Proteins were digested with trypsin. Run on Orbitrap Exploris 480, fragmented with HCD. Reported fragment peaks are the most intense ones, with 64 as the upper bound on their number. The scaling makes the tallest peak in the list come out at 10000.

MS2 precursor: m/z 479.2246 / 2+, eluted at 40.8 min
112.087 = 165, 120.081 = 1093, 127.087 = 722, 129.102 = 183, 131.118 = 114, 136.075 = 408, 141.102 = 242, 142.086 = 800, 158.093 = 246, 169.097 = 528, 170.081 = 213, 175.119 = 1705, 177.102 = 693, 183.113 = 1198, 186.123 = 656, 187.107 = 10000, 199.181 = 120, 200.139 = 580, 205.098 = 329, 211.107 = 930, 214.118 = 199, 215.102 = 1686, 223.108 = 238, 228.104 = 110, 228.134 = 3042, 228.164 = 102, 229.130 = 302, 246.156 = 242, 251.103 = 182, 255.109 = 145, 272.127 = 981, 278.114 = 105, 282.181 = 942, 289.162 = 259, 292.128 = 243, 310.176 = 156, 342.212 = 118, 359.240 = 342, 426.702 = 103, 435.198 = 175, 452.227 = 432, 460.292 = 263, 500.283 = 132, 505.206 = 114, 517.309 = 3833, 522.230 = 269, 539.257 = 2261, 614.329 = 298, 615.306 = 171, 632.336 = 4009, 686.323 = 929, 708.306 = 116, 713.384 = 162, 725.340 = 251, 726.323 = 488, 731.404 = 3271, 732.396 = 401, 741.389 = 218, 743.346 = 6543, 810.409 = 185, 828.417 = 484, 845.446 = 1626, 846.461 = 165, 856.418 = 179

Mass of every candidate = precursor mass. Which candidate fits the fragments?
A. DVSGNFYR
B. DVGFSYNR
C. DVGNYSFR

It's B: DVGFSYNR. The number of matched b and y ions is 3 for A, 8 for B and 5 for C.

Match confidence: 99%
Fragment matches:
* 112.09 = Imm-R-NH3
* 120.08 = Imm-F
* 136.08 = Imm-Y
* 158.09 = y1-NH3
* 175.12 = y1
* 177.10 = int GF-CO
* 187.11 = a2
* 205.10 = int GF
* 215.10 = b2
* 223.11 = int SY-CO
* 251.10 = int SY
* 272.13 = b3
* 278.11 = int YN
* 289.16 = y2
* 292.13 = int GFS
* 435.20 = y3-NH3
* 452.23 = y3
* 522.23 = y4-NH3
* 539.26 = y4
* 686.32 = y5
* 725.34 = y6-H2O
* 726.32 = y6-NH3
* 743.35 = y6
Further peaks fit a co-eluting peptide: LNVDGTIAR (2+), giving b2 228.13, y2 246.16, y3 359.24, y5 517.31, y6 632.34, b7 713.38, y7 731.40, y8 845.45